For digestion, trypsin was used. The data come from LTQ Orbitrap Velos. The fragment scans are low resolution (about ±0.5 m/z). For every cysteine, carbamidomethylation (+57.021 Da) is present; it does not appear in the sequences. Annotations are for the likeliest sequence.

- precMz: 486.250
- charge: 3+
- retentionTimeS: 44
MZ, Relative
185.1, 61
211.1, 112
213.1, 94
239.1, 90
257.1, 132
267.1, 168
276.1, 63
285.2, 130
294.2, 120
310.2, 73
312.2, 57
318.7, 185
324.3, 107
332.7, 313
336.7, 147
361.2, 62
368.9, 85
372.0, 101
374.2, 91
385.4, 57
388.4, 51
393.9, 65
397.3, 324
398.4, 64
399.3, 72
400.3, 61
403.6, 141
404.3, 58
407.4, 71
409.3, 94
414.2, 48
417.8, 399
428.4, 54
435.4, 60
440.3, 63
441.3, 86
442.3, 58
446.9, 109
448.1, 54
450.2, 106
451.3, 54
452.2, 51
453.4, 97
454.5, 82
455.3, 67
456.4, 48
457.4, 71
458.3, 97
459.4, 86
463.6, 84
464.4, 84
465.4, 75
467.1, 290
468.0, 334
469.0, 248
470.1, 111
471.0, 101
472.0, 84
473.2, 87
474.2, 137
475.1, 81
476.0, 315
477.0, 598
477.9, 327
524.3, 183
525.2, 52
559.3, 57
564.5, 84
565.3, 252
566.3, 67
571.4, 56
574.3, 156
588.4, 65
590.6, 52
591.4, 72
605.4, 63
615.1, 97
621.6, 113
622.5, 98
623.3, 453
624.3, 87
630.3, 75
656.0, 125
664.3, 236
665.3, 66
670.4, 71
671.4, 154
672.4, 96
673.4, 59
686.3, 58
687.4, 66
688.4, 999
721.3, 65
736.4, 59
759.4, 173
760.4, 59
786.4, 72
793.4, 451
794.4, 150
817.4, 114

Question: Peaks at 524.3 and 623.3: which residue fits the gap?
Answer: Spacing 99.0 -> valine (V), residue mass 99.1.

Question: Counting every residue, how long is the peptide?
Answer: A total of 13 residues.

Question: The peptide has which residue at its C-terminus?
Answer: That is lysine (K).

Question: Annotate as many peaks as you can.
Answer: 276.1 y2; 332.7 b6²⁺; 361.2 b7²⁺; 368.9 y6²⁺; 397.3 y7²⁺; 417.8 b8²⁺; 446.9 y8²⁺; 524.3 y4; 525.2 y4 isotope; 565.3 b5; 566.3 b5 isotope; 591.4 b11²⁺; 623.3 y5; 624.3 y5 isotope; 656.0 b12²⁺; 664.3 b6; 665.3 b6 isotope; 721.3 b7; 736.4 y6; 793.4 y7; 794.4 y7 isotope

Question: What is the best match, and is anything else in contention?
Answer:
1. GHEQLVGLVM[Oxidation]TEK [0.99]

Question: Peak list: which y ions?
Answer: y2, y4, y5, y6, y7 and y8.

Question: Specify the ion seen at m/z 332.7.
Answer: m/z 332.7 is due to b6²⁺, that is, the first 6 residues (GHEQLV), charge 2+.

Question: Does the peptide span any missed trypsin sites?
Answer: Count: 0.

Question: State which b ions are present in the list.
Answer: b5, b6, b7, b8, b11 and b12.